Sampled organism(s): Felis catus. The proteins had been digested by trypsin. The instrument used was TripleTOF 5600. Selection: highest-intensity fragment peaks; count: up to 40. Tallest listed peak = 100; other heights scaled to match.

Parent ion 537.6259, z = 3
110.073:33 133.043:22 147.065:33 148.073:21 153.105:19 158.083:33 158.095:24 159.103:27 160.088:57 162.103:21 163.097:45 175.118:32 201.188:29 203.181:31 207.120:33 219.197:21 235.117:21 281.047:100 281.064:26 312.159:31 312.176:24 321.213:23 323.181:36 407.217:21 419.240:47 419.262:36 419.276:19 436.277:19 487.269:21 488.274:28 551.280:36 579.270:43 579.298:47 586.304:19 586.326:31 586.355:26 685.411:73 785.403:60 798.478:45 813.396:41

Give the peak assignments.
110.073: immonium H, 133.043: immonium C(cam), 158.095: y1-NH3, 175.118: y1, 419.262: b1, 487.269: y5, 579.298: b2, 586.326: y6, 685.411: y7, 785.403: a4, 798.478: y8, 813.396: b4

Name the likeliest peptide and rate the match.
[iTRAQ8plex]-NC[Carbamidomethyl]PHIVVGTPGR, 0.99

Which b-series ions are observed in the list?
b1, b2 and b4.

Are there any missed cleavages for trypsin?
No missed cleavages.

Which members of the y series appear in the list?
y1, y5, y6, y7 and y8.

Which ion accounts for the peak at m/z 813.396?
The peak at m/z 813.396 is the ion b4, which here means the first 4 residues (NCPH), charge 1+.